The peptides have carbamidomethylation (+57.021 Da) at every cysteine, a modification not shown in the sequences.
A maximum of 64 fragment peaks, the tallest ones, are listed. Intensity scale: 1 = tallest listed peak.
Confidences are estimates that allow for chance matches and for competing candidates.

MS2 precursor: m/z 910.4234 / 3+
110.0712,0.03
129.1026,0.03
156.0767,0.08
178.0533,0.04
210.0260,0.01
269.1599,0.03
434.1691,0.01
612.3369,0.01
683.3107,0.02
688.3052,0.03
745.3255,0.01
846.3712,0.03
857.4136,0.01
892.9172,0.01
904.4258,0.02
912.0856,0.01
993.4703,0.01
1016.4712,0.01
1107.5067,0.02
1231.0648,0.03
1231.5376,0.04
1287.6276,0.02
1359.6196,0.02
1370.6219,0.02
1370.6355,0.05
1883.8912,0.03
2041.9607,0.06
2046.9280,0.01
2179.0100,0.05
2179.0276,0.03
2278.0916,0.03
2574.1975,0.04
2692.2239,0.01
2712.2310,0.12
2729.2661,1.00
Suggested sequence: NSSYVHGGVDASGKPQEAVYGQNDIH (confidence 0.99)
Chemical formula: C116H173N35O42; Theoretical neutral mass: 2728.2477 Da; Precursor mass error: +0.2 ppm; Bonds covered: 13 of 25; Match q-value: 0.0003; Taxon: Homo sapiens; Termini: one end was not made by the enzyme; Order not shown by the fragments: N1-Y4, G8-D10, A11-G13, P15-E17, G21-D24
What each peak is: immonium H (110.0712), y1 (156.0767), y2 (269.1599), b4-H2O (434.1691), y6 (683.3107), b6 (688.3052), b7 (745.3255), y7 (846.3712), y16++ (857.4136), b18++ (892.9172), prec-H2O+++ (904.4258), y9 (1016.4712), b22-H2O++ (1107.5067), b24++ (1231.0648), b13 (1231.5376), b14 (1359.6196), y12 (1370.6355), b19 (1883.8912), y20 (2041.9607), b20 (2046.9280), y21 (2179.0100), y22 (2278.0916), b25 (2574.1975), prec (2729.2661)

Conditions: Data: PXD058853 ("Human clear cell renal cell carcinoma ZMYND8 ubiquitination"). Species of origin: Homo sapiens. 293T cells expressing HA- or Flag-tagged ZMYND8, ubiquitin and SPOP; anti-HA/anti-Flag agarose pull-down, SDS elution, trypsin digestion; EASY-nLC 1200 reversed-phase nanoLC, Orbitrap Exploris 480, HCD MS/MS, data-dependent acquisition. The sample: strain: HEK293T; material: cell lysate immunoprecipitate; genotype: overexpression of tagged ZMYND8, ubiquitin and SPOP. Proteins were digested with trypsin. The software merged each recognised isotope cluster into one peak at charge 1.